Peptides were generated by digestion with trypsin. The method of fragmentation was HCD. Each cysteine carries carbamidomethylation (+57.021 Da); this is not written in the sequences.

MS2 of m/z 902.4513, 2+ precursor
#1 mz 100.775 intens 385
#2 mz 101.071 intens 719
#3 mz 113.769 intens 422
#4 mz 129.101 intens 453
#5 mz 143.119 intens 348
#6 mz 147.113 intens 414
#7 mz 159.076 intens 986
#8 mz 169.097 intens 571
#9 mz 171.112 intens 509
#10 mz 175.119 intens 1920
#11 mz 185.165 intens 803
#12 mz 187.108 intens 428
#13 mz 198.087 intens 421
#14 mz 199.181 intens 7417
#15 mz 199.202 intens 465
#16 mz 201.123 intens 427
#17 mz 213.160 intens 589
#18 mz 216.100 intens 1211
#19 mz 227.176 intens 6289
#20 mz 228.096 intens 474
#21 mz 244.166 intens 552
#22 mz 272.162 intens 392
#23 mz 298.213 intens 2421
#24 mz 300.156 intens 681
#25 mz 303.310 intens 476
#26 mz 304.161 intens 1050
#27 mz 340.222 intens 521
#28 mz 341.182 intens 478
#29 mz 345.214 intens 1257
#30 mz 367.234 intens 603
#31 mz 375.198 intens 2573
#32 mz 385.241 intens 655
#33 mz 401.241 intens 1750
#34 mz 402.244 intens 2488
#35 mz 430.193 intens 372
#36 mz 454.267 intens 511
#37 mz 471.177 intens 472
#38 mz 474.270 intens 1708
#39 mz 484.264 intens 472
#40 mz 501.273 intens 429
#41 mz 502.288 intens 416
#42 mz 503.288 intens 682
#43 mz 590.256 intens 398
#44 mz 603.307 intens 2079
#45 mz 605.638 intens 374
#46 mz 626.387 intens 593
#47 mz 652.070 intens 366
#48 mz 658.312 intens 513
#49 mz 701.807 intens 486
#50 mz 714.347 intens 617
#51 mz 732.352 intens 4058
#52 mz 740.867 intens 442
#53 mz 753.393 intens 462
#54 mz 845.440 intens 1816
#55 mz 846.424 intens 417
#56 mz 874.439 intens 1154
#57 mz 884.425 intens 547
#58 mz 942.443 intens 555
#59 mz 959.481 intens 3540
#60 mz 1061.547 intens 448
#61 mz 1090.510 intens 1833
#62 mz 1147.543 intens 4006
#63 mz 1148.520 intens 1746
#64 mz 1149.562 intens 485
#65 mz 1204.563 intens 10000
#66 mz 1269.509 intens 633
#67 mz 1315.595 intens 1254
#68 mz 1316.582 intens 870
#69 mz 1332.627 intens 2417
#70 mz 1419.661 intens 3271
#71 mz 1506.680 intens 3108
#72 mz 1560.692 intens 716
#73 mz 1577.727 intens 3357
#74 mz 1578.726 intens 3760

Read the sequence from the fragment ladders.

With m/z 902.4513 and charge 2+, the precursor has a neutral mass of 1802.888 Da.

y-ion series, C-terminus onward, starting at 19.018 (water plus a proton):
y1 175.119: +156.101 = R
y2 304.161: +129.042 = E
y3 375.198: +71.037 = A
y4 474.270: +99.072 = V
y5 603.307: +129.037 = E
y6 732.352: +129.045 = E
y7 845.440: +113.088 = L/I
y8 959.481: +114.041 = N
y9 1090.510: +131.029 = M
y10 1147.543: +57.033 = G
y11 1204.563: +57.020 = G
y12 1332.627: +128.064 = Q
y13 1419.661: +87.034 = S
y14 1506.680: +87.019 = S
y15 1577.727: +71.047 = A
The gap from the last y ion to the whole peptide (MH+) is 226.17, which corresponds to perhaps L/I + L/I

b series | from N-terminus | start H+ (1.007):
b2 227.176: +226.169 = perhaps L/I + L/I
b3 298.213: +71.037 = A
b4 385.241: +87.028 = S

From these steps alone: <gap 226.169>ASSQGGMNLEEVAER. Mass does not tell L from I, so L stands for either.

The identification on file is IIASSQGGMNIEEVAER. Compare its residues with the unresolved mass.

The gap of 226.169 is II, calculated 226.168.
The peptide's calculated mass is 1802.883 Da.

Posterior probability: 99%
Explained peaks:
  1204.56 y11
  199.18 a2
  227.18 b2
  732.35 y6
  1147.54 y10
  1578.73 y15 iso1
  959.48 y8
  1577.73 y15
  1419.66 y13
  1506.68 y14
  375.20 y3
  298.21 b3
  1332.63 y12
  603.31 y5
  175.12 y1
  1090.51 y9
  845.44 y7
  474.27 y4
  1315.60 y12-17
  216.10 int. SQ
  304.16 y2
  159.08 int. AS
  101.07 immonium Q
  1560.69 y15-17
  300.16 int. EVA
  385.24 b4
  714.35 y6-18
  367.23 b4-18
  942.44 b10-17
  454.27 b5-18
  171.11 int. VA
  701.81 y13-17^2
  198.09 int. SQ-18
  272.16 int. IAS
  143.12 int. VA-28